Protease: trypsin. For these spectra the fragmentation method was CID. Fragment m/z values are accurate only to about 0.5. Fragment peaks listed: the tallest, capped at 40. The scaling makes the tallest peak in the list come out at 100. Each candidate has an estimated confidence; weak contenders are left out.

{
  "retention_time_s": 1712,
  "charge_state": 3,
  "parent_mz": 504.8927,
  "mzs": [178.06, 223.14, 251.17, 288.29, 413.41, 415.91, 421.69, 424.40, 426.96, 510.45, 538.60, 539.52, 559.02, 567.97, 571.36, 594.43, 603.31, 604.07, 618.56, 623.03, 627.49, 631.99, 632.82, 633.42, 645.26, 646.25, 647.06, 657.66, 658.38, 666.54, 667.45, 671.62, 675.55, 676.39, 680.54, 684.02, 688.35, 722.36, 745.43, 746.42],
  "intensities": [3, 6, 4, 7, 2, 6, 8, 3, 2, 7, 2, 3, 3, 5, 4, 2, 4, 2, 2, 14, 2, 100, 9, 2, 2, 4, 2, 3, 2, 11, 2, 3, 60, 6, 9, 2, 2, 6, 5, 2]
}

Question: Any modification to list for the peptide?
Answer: Yes. What should be reported: carbamidomethylation on C11.

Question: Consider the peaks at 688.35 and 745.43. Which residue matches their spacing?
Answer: The two peaks differ by 57.08; this matches glycine (G), residue mass 57.02.

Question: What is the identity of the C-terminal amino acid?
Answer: K, that is, lysine.

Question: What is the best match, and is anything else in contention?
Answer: YSGADHHGGPC[Carbamidomethyl]NIK
Confidence: 99%

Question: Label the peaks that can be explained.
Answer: 631.99 y12²⁺, 675.55 y13²⁺, 623.03 y12-H2O²⁺, 666.54 y13-H2O²⁺, 421.69 y12³⁺, 510.45 y9²⁺, 223.14 a2, 567.97 y10²⁺, 745.43 y7, 251.17 b2, 684.02 b13²⁺, 688.35 y6, 746.42 y7 M+1

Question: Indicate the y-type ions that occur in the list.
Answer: y6, y7, y9, y10, y12 and y13.